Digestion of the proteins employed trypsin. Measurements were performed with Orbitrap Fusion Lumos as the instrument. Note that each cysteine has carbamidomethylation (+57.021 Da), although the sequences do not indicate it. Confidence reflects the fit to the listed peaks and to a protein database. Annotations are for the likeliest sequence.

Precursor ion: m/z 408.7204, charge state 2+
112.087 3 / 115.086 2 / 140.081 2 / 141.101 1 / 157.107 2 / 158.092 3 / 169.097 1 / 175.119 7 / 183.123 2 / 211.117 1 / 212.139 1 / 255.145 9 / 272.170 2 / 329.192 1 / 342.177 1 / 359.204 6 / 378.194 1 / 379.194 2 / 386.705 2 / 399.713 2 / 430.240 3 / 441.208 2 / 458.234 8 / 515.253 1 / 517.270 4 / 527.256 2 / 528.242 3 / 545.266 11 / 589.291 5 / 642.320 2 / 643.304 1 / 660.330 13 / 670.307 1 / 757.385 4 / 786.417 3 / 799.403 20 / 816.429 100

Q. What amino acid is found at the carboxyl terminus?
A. Arginine (R)

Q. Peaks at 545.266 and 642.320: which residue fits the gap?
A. The step is 97.054; proline (P) has residue mass 97.053 and matches it.

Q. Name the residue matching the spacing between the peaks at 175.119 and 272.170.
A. The step is 97.051; proline (P) has residue mass 97.053 and matches it.

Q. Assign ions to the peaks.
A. 175.12 = y1 +R, 272.17 = y2 +P, 359.20 = y3 +S, 589.29 = y5 +TE, 660.33 = y6 +A, 329.19 = b3 +RAT, 458.23 = b4 +E, 545.27 = b5 +S, 642.32 = b6 +P, 157.11 = y1-H2O, 158.09 = y1-NH3, 255.15 = y2-NH3, 342.18 = y3-NH3, 643.30 = y6-NH3, 211.12 = b2-NH3, 441.21 = b4-NH3, 527.26 = b5-H2O, 528.24 = b5-NH3, 430.24 = a4, 517.27 = a5, 399.71 = prec-H2O^2+, 816.43 = prec, 112.09 = Imm-R-NH3

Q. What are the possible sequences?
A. RATESPR (confident, 99%)